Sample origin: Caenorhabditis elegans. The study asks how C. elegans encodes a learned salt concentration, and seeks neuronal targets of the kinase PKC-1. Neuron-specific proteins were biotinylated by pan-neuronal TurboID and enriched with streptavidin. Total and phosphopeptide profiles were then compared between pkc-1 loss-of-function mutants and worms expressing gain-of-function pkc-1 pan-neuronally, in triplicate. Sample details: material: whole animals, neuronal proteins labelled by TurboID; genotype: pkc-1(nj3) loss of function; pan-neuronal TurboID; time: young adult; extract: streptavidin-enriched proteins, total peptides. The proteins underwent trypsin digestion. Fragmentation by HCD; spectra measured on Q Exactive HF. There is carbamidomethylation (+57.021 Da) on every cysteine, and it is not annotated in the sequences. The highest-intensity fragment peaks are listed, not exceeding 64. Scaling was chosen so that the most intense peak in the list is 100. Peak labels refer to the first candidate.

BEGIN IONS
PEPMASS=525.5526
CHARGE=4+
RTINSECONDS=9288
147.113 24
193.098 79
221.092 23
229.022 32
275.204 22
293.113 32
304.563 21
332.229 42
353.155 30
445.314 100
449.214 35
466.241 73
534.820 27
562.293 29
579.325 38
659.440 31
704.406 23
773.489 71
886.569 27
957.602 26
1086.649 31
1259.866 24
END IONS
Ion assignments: 445.31 -> y4, 193.10 -> internal GY-CO, 466.24 -> b4, 773.49 -> y7, 332.23 -> y3, 579.33 -> b5, 449.21 -> b4-NH3, 293.11 -> internal YE, 659.44 -> y6, 1086.65 -> y10, 353.16 -> b3, 562.29 -> b5-NH3, 534.82 -> y10-H2O²⁺, 886.57 -> y8, 957.60 -> y9, 147.11 -> y1, 704.41 -> y13²⁺, 221.09 -> internal GY, 275.20 -> y2
Match: QSHLILTGYEALNTLLGKK
Match probability: 99%
Calculated monoisotopic mass: 2098.1786 Da | Backbone bonds with an ion: 13 of 18 | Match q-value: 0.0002 | Observed mass: 2098.181 Da | Order not fixed by the main ion series: Q1-H3, T7-Y9, T14-L15